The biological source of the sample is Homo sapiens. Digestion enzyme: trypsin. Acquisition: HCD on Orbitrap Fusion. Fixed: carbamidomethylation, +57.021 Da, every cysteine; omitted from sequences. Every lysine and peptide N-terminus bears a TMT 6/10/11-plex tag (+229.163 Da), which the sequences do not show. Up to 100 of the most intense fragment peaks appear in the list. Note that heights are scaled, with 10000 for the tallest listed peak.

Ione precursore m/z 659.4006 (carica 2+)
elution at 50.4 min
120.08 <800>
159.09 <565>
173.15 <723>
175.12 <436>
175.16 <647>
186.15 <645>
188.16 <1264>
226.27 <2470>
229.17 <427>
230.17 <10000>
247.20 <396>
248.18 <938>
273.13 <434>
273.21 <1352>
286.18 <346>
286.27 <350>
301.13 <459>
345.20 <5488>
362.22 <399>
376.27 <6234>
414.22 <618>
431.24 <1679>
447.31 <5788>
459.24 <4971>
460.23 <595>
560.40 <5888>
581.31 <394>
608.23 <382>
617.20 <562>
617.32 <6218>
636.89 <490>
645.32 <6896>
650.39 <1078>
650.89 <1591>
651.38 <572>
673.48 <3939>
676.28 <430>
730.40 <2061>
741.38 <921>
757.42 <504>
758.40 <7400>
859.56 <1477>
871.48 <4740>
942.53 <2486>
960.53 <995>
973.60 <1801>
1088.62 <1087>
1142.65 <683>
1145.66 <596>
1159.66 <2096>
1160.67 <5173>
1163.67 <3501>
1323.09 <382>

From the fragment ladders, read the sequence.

The precursor's neutral mass is 1316.787 Da, given m/z 659.4006 and charge 2+.

The y ladder begins at 19.018 (water plus a proton) and is read from the C-terminus:
y1 376.27: +357.25 = K(+229.16)
y2 447.31: +71.04 = A
y3 560.40: +113.09 = L/I
y4 673.48: +113.08 = L/I
y5 859.56: +186.08 = W
y6 973.60: +114.04 = N
Whole peptide (MH+) minus the last y ion: 344.19 = D with the terminal +229.16

Starting from a proton (1.007), the b series reads from the N-terminus:
b1 345.20: +344.19 = D with the terminal +229.16
b2 459.24: +114.04 = N
b3 645.32: +186.08 = W
b4 758.40: +113.08 = L/I
b5 871.48: +113.08 = L/I
b6 942.53: +71.05 = A
Interval from the last b ion to the full peptide (MH+ less H2O): 357.25 = K(+229.16)

The peptide comes out as DNWLLAK, calculated mass 1316.786 Da. Note that the steps do not separate L from I.

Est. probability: 99%
Peak identities: immonium W 159.09 | intact tag 230.17 | int. NW-CO 273.13 | int. NW 301.13 | b1 345.20 | y1 376.27 | int. NWL 414.22 | a2 431.24 | y2 447.31 | b2 459.24 | y3 560.40 | a3 617.32 | b3 645.32 | p-H2O²⁺ 650.39 | p-NH3²⁺ 650.89 | y4 673.48 | a4 730.40 | b4-NH3 741.38 | b4 758.40 | y5 859.56 | b5 871.48 | b6 942.53 | y6 973.60